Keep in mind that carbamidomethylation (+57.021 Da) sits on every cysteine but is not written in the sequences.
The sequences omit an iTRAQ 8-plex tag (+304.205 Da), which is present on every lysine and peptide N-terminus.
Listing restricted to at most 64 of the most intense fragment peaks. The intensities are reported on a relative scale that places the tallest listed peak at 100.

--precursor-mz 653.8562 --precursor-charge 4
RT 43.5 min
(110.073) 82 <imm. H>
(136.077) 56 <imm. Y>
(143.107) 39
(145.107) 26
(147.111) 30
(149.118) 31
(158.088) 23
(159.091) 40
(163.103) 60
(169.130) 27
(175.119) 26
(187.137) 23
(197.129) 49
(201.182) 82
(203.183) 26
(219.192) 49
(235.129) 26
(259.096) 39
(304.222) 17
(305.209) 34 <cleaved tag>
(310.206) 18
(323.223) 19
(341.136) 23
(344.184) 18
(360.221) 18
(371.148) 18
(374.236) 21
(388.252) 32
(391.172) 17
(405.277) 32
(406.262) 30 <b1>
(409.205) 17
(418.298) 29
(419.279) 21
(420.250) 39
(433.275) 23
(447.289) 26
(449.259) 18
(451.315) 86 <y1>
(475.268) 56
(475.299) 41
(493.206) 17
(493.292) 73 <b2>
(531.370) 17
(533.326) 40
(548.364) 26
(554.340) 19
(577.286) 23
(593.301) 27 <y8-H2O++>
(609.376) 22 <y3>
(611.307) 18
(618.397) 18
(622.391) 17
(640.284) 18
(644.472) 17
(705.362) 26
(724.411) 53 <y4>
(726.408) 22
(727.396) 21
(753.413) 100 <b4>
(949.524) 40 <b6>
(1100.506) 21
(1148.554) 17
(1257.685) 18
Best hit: TSPYPVILSFENHVDSAK
Assignment confidence: 90%
Other possibilities: none found
Molecular formula: C105[13C]14H186N28[15N]2O35
Calculated monoisotopic mass: 2611.4107 Da
Intensity explained: 29%
Bond coverage: 7 of 17
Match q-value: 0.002
Source protein: 1-phosphatidylinositol 4,5-bisphosphate phosphodiesterase (PLCB3, A0ABI8ANY7)
Location: 403-420
Species: Felis catus

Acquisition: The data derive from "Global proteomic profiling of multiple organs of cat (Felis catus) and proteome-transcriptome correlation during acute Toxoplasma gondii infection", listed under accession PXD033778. Organism(s): Felis catus. The sample: time: 7 days post-infection. Enzymatic digestion was performed using trypsin. The measurements were made on TripleTOF 5600.